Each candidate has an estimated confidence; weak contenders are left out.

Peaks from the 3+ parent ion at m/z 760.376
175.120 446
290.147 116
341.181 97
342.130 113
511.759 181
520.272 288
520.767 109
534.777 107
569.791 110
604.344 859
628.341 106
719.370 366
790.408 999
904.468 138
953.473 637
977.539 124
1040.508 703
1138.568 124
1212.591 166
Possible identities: {"LAKQYHPDSGSNTADSATFIR": "toss-up"}
Ion assignments: {"y1+": 175.12, "b9-H2O++": 511.76, "b9++": 520.77, "b5+": 604.34, "b8+": 953.47, "b9+": 1040.51}

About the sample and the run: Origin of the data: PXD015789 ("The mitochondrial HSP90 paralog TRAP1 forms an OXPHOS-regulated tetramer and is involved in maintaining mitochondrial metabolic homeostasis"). The material is from Homo sapiens. Recorded for this sample: strain: HEK293T; material: mitochondrial lysate pull-down; treatment: bait: TRAP1 wild type. The proteins had been digested by trypsin. MS instrument: Q Exactive | fragmentation: HCD.